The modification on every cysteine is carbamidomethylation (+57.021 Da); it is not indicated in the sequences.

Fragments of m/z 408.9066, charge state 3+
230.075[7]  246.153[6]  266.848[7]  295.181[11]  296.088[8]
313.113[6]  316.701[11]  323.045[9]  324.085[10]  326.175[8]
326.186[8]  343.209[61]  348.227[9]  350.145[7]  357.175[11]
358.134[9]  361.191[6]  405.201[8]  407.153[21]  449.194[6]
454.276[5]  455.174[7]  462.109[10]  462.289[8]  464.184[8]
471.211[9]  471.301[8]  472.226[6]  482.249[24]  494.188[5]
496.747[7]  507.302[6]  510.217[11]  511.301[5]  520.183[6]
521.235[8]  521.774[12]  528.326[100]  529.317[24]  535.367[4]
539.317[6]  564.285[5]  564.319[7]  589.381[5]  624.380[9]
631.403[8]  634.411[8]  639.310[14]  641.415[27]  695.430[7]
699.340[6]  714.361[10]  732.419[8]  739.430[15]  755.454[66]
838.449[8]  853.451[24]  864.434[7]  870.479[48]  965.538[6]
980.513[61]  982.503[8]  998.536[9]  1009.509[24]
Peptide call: LLQDNLGKPAR
Confidence: very high
Competing matches: n/a
Intensity explained: 52% | Backbone bonds with an ion: 8 of 10 | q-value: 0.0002
Peaks accounted for:
230.075[7] [int(DN)]  246.153[6] [y2]  266.848[7] [?]  295.181[11] [?]  296.088[8] [?]
313.113[6] [?]  316.701[11] [?]  323.045[9] [?]  324.085[10] [?]  326.175[8] [?]
326.186[8] [y3-NH3]  343.209[61] [y3]  348.227[9] [?]  350.145[7] [?]  357.175[11] [int(LQD)]
358.134[9] [int(QDN)]  361.191[6] [?]  405.201[8] [?]  407.153[21] [?]  449.194[6] [?]
454.276[5] [y4-NH3]  455.174[7] [?]  462.109[10] [?]  462.289[8] [?]  464.184[8] [?]
471.211[9] [?]  471.301[8] [y4]  472.226[6] [?]  482.249[24] [?]  494.188[5] [?]
496.747[7] [?]  507.302[6] [?]  510.217[11] [?]  511.301[5] [y5-NH3]  520.183[6] [?]
521.235[8] [?]  521.774[12] [?]  528.326[100] [y5]  529.317[24] [?]  535.367[4] [?]
539.317[6] [?]  564.285[5] [?]  564.319[7] [?]  589.381[5] [?]  624.380[9] [y6-NH3]
631.403[8] [?]  634.411[8] [?]  639.310[14] [?]  641.415[27] [y6]  695.430[7] [?]
699.340[6] [?]  714.361[10] [?]  732.419[8] [?]  739.430[15] [?]  755.454[66] [y7]
838.449[8] [?]  853.451[24] [y8-NH3]  864.434[7] [?]  870.479[48] [y8]  965.538[6] [?]
980.513[61] [y9-H2O]  982.503[8] [?]  998.536[9] [y9]  1009.509[24] [?]

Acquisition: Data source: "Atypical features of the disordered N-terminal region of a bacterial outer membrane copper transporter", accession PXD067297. Taxon: Caulobacter vibrioides NA1000. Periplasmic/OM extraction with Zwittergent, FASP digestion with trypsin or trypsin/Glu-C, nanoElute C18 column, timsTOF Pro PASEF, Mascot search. Sample details: strain: NA1000; medium: PYE. Protease: trypsin. What were the spectra measured on? timsTOF Pro.